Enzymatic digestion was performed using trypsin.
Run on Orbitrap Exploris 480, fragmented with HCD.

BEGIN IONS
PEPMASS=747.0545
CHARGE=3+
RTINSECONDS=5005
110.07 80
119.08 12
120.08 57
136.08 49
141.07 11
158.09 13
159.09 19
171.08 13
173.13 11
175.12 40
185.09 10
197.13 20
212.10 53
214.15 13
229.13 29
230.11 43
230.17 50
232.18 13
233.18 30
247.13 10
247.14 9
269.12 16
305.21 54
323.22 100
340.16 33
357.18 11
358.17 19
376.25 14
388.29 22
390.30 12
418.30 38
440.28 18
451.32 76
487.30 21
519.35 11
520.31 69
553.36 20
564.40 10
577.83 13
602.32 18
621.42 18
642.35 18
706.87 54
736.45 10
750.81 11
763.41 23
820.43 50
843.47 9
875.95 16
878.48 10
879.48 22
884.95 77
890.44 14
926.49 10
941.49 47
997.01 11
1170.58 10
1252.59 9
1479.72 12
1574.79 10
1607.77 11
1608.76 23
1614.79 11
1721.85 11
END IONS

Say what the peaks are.
120.08 imm. F | 212.10 b3-H2O | 230.11 b3 | 305.21 intact tag | 340.16 b4-H2O | 357.18 int. IEN | 358.17 b4 | 451.32 y1 | 520.31 y6 2+ | 564.40 y2 | 577.83 y7 2+ | 621.42 y3 | 642.35 y8 2+ | 706.87 y9 2+ | 736.45 y4 | 763.41 y10 2+ | 820.43 y11 2+ | 875.95 y12-H2O 2+ | 884.95 y12 2+ | 941.49 y13 2+ | 997.01 y14-NH3 2+

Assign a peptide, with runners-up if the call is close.
AGTQIENIEEDFRDGLK[TMTpro]
Probability: 99%

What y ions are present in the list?
y1, y2, y3, y4, y6, y7, y8, y9, y10, y11, y12 and y13.

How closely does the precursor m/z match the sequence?
-1.6 ppm, based on a calculated m/z of 747.0557.